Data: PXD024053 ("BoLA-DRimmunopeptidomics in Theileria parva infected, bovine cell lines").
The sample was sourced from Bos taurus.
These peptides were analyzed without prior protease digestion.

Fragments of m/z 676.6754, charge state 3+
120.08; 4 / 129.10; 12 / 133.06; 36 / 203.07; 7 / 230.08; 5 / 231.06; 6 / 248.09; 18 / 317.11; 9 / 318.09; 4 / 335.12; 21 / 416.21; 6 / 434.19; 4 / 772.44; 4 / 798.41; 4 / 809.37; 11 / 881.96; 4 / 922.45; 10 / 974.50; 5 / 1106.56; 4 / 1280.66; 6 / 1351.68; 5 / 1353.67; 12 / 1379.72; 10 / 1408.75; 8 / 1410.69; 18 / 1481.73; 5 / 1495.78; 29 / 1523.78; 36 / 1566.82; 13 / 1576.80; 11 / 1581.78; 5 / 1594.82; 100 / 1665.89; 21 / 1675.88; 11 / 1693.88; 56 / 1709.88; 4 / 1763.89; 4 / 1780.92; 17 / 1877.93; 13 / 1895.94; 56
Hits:
  DAKTTYEIFQRGLAVSDN (99%)
PTMs: none
Formula: C88H138N24O31
Theoretical neutral mass: 2026.9960 Da
Bond coverage: 10 of 17
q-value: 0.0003
Source protein: Long-chain-fatty-acid--CoA ligase (ACSL5, A0AAA9U1A1)
Taxon: Bos taurus
Order not fixed by the main ion series: D1-T4, T5-E7, F9-R11
Peaks accounted for:
120.08,imm F
133.06,y1
203.07,int SD
230.08,y2-H2O
231.06,y2-NH3
248.09,y2
317.11,y3-H2O
318.09,y3-NH3
335.12,y3
416.21,b4
434.19,y4
809.37,b7
881.96,b16-H2O²⁺
922.45,b8
1106.56,y10
1353.67,b11
1410.69,b12
1495.78,a13
1523.78,b13
1566.82,a14
1576.80,b14-H2O
1594.82,b14
1665.89,a15
1675.88,b15-H2O
1693.88,b15
1763.89,b16-NH3
1780.92,b16
1877.93,b17-H2O
1895.94,b17